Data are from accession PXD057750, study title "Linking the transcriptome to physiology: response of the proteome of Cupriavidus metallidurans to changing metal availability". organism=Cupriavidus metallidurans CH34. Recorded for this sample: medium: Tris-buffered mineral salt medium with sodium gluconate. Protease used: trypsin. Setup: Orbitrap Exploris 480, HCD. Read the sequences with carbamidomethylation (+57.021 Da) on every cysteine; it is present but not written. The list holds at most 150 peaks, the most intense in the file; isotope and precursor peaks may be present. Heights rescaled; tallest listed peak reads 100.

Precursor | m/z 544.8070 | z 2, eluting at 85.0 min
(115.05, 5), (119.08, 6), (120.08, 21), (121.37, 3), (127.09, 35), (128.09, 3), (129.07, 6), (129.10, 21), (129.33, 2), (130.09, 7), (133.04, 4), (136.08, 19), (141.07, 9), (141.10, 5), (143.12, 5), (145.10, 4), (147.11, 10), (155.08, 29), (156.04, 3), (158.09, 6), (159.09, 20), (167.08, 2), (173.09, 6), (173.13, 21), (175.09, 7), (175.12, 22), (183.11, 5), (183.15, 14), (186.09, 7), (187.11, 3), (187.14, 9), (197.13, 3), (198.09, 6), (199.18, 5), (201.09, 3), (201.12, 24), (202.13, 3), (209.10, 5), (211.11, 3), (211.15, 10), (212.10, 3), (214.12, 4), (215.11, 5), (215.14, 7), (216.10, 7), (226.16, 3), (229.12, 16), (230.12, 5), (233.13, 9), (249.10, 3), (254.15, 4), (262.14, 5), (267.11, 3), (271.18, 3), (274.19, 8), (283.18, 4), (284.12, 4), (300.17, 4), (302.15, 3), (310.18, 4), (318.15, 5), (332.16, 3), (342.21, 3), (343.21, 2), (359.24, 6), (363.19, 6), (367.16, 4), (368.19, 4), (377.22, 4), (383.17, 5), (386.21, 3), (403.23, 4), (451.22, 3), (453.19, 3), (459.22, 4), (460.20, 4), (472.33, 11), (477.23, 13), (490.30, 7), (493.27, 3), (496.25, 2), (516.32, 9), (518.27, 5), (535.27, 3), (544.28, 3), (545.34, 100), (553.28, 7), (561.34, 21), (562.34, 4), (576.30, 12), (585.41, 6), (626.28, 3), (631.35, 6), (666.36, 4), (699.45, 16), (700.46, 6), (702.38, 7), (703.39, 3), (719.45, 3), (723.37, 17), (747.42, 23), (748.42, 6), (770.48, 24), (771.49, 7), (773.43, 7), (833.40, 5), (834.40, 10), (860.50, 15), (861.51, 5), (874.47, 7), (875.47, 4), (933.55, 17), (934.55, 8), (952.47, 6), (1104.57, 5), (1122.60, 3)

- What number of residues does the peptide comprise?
  It contains 9 residues.

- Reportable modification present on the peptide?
  No modifications to list.

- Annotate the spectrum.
  a2: 201.12
y6: 747.42
y1: 175.12
y5: 561.34
immonium W: 159.09
b2: 229.12
y7: 860.50
y4: 490.30
y1-NH3: 158.09
y6 13C: 748.42
y7 13C: 861.51
y3: 377.22
y5 13C: 562.34
b2-H2O: 211.11
a2 13C: 202.13

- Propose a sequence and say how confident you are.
  EVIWAITTR 99%

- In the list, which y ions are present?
  y1, y3, y4, y5, y6 and y7.

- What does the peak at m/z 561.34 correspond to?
  The signal at m/z 561.34 is annotated y5: the last 5 residues (AITTR), charge 1+.